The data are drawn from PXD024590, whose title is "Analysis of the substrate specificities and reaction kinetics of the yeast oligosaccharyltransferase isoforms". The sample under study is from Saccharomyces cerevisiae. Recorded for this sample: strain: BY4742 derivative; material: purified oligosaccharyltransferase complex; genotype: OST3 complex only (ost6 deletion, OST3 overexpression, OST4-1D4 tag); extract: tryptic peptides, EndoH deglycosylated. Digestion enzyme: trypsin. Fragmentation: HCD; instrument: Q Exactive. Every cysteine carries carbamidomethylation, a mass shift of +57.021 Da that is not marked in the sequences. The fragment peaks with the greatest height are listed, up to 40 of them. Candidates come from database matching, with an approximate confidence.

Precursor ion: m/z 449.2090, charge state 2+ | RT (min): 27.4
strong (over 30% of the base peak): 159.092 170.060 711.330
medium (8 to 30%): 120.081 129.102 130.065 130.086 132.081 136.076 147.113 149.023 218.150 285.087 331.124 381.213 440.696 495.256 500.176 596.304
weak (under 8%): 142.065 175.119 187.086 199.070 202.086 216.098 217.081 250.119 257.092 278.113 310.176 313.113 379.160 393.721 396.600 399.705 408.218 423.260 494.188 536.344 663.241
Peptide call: WDTNYAK (confidence 99%)
PTMs: none; Chemical formula: C41H56N10O13; Monoisotopic mass: 896.4028 Da; Precursor mass error: +0.7 ppm; Matched intensity: 56%; Cleavages seen: 6 of 6; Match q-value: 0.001; Species: Saccharomyces cerevisiae; Order not fixed by the main ion series: none
Peak identities: 129.102 [y1-H2O], 130.086 [y1-NH3], 136.076 [Imm-Y], 147.113 [y1], 159.092 [Imm-W], 199.070 [int DT-H2O], 216.098 [int TN], 217.081 [int DT], 218.150 [y2], 250.119 [int NY-CO], 278.113 [int NY], 313.113 [int DTN-H2O], 331.124 [int DTN], 379.160 [int TNY], 381.213 [y3], 440.696 [precursor-NH3 2+], 494.188 [int DTNY], 495.256 [y4], 500.176 [b4-NH3], 596.304 [y5], 663.241 [b5-NH3], 711.330 [y6]